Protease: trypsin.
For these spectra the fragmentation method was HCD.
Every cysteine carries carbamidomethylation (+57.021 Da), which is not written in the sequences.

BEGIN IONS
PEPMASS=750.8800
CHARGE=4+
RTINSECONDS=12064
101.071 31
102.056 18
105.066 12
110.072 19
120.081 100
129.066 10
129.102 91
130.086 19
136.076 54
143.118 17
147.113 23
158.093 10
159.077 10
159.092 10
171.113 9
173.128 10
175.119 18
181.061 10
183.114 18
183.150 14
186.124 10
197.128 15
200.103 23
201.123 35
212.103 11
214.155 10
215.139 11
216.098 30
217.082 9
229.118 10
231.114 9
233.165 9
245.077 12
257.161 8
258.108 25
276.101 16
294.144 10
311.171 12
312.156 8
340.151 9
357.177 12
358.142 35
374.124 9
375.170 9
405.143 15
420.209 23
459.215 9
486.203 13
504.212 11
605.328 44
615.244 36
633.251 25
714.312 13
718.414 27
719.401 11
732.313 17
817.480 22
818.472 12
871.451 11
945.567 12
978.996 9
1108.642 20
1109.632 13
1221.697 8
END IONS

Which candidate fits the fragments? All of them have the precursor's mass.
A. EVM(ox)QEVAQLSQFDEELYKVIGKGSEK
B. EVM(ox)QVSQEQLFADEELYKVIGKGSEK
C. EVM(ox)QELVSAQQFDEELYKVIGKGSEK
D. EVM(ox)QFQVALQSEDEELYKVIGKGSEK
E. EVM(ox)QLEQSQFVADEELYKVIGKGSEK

Answer: A

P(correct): 99%
Labelled peaks: {"immonium Q": 101.071, "a1": 102.056, "immonium F": 120.081, "y1-H2O": 129.102, "y1-NH3": 130.086, "immonium Y": 136.076, "int. VA-CO": 143.118, "y1": 147.113, "int. VA": 171.113, "int. GK": 186.124, "int. AQ": 200.103, "a2": 201.123, "int. SQ": 216.098, "int. SE": 217.082, "b2": 229.118, "int. DE": 245.077, "int. QE": 258.108, "int. M(ox)Q": 276.101, "b3-CH4SO": 312.156, "int. QEV": 357.177, "b3-H2O": 358.142, "int. VM(ox)Q": 375.170, "int. M(ox)QE": 405.143, "y4": 420.209, "b4-H2O": 486.203, "b4": 504.212, "y6": 605.328, "b5-H2O": 615.244, "b5": 633.251, "b6-H2O": 714.312, "y7": 718.414, "b6": 732.313, "y8": 817.480, "y15 2+": 871.451, "y9": 945.567, "y17 2+": 978.996, "y10": 1108.642, "y11": 1221.697}